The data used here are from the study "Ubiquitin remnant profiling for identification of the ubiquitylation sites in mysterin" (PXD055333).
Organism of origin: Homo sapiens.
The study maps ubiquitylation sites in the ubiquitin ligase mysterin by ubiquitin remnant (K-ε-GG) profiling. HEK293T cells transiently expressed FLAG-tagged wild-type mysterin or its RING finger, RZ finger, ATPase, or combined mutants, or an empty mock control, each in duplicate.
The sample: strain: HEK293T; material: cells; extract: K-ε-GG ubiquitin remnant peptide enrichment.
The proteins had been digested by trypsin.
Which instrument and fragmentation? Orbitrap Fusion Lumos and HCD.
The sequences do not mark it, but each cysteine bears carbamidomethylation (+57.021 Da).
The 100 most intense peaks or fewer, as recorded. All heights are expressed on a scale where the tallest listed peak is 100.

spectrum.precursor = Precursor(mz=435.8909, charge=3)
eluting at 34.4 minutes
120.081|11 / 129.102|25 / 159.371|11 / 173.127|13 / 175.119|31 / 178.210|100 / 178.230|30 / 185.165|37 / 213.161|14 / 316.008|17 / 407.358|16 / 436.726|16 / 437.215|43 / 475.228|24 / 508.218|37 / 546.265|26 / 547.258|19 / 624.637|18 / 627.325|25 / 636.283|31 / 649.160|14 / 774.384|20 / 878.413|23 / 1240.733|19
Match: IVSQK[GG]QMSDR (very strong, 99%)
Molecular formula: C52H92N18O19S
Precursor mass error: +0.1 ppm
Cleavages seen: 5 of 9
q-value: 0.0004
From protein: Ras-related protein Rab-11A (RAB11A, P62491)
Order taken from the database: I1-V2, S3-Q4, M7-D9
Explained peaks: y1 175.119 | a2 185.165 | b2 213.161 | y4 508.218 | y8^2+ 547.258 | y5 636.283 | y6 878.413